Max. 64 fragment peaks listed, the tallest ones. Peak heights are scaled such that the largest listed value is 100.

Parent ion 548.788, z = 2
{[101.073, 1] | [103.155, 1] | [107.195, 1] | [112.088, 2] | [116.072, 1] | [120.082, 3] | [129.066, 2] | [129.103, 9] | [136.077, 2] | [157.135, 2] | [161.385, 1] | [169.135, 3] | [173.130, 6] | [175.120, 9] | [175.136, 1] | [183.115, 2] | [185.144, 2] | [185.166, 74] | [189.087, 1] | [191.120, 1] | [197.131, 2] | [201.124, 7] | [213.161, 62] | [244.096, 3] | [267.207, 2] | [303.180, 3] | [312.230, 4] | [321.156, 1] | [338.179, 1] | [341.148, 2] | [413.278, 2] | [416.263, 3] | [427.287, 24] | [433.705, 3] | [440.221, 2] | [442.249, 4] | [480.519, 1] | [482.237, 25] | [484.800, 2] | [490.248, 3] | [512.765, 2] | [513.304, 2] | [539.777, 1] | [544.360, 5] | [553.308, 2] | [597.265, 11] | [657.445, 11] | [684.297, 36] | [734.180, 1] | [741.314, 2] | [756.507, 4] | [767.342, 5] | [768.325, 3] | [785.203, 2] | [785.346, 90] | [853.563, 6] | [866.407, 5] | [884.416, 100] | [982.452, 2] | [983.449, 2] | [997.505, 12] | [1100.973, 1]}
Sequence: VLVTSDGSYR (confidence 99%)
Modified residues: none; Molecular formula: C47H77N13O17; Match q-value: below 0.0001; Source protein: Acetyl-coenzyme A synthetase (acsA, A0A8S0W2W4); Species: Acididesulfobacillus acetoxydans; Measured neutral mass: 1095.561 Da
Peak identities: 112.088: immonium R-NH3 | 136.077: immonium Y | 173.130: int. VT-CO | 175.120: y1 | 183.115: int. VT-H2O | 185.166: a2 | 189.087: int. TS | 201.124: int. VT | 213.161: b2 | 312.230: b3 | 321.156: y2-NH3 | 413.278: b4 | 433.705: y8-H2O^2 | 482.237: y4 | 490.248: y9-H2O^2 | 539.777: precursor-H2O^2 | 597.265: y5 | 684.297: y6 | 767.342: y7-H2O | 768.325: y7-NH3 | 785.346: y7 | 866.407: y8-H2O | 884.416: y8 | 997.505: y9
Looks chimeric with: AGDPVLKIQR (2+, m/z 548.83): 129.066: b2 | 244.096: b3 | 303.180: y2 | 341.148: b4 | 416.263: y3 | 544.360: y4 | 657.445: y5 | 853.563: y7

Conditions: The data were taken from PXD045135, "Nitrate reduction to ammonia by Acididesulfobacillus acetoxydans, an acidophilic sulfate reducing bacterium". The origin of the sample is Acididesulfobacillus acetoxydans. Conditions of this sample: strain: DSM 29876; material: cells; medium: anoxic basal medium with glycerol and yeast extract; time: mid-exponential phase; treatment: sulfate as electron acceptor (20 mM sulfate). The peptides result from digestion with trypsin. The instrument was Orbitrap Exploris 480, and the fragmentation method was HCD.